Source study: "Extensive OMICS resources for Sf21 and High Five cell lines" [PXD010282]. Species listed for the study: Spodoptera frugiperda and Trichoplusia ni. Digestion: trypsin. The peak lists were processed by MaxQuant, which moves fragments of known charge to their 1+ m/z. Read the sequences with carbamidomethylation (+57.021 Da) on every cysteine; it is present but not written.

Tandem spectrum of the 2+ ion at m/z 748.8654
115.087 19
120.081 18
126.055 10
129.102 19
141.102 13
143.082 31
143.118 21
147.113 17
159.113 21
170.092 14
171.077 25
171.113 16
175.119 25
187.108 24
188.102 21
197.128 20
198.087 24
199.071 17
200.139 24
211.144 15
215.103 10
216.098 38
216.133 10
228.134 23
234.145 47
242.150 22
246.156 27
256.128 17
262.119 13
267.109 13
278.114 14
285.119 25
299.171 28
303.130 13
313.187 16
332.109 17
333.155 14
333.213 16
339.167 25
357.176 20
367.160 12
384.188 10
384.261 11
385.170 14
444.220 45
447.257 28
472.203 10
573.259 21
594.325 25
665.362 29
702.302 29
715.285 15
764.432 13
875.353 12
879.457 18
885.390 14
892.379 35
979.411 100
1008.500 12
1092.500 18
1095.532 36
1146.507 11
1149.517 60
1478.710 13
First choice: QSSVSEDVAFNVSK (prob. 99%)
Molecular formula: C63H101N17O25
Theoretical neutral mass: 1495.7155 Da
Precursor mass error: +0.5 ppm
Bonds covered: 12 of 13
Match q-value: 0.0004
Measured neutral mass: 1495.716 Da
Assignments:
115.087 19 ?
120.081 18 Imm-F
126.055 10 ?
129.102 19 y1-H2O
141.102 13 ?
143.082 31 ?
143.118 21 ?
147.113 17 y1
159.113 21 ?
170.092 14 ?
171.077 25 ?
171.113 16 ?
175.119 25 ?
187.108 24 ?
188.102 21 a2
197.128 20 ?
198.087 24 b2-H2O
199.071 17 b2-NH3
200.139 24 ?
211.144 15 ?
215.103 10 ?
216.098 38 b2
216.133 10 y2-H2O
228.134 23 ?
234.145 47 y2
242.150 22 ?
246.156 27 ?
256.128 17 ?
262.119 13 ?
267.109 13 ?
278.114 14 ?
285.119 25 b3-H2O
299.171 28 ?
303.130 13 b3
313.187 16 ?
332.109 17 internal SED
333.155 14 internal AFN
333.213 16 y3
339.167 25 ?
357.176 20 ?
367.160 12 ?
384.188 10 b4-H2O
384.261 11 ?
385.170 14 b4-NH3
444.220 45 ?
447.257 28 y4
472.203 10 b5-NH3
573.259 21 ?
594.325 25 y5
665.362 29 y6
702.302 29 ?
715.285 15 b7-H2O
764.432 13 y7
875.353 12 ?
879.457 18 y8
885.390 14 b9-H2O
892.379 35 ?
979.411 100 ?
1008.500 12 y9
1092.500 18 ?
1095.532 36 y10
1146.507 11 b11-H2O
1149.517 60 ?
1478.710 13 ?